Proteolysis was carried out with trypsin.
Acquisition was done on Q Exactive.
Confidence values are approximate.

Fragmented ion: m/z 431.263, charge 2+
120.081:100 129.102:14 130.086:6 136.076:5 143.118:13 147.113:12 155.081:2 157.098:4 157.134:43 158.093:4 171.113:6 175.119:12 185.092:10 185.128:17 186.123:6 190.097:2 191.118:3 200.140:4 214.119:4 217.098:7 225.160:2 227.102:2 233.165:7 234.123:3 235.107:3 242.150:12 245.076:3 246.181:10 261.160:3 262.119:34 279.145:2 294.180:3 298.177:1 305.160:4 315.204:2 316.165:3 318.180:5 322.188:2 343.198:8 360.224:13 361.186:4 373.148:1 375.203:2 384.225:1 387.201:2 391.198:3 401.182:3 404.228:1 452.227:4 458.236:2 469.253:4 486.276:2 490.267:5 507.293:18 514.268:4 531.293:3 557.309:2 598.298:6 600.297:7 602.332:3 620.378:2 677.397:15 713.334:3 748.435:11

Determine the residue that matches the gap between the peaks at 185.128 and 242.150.
The residue mass of glycine (G) is 57.021, which matches the gap of 57.022.

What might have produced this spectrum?
LAGIFNVK
Assignment confidence: confident
Other possibilities: none close

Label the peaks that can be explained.
120.081 is F immonium; 129.102 is y1-H2O; 130.086 is y1-NH3; 143.118 is internal GI-CO; 147.113 is y1; 157.134 is a2; 171.113 is internal GI; 185.128 is b2; 186.123 is internal NV-CO; 214.119 is internal NV; 233.165 is internal IF-CO; 234.123 is internal FN-CO; 242.150 is b3; 246.181 is y2; 261.160 is internal IF; 262.119 is internal FN; 318.180 is internal GIF; 343.198 is y3-NH3; 360.224 is y3; 361.186 is internal FNV; 375.203 is internal IFN; 490.267 is y4-NH3; 507.293 is y4; 620.378 is y5; 677.397 is y6; 748.435 is y7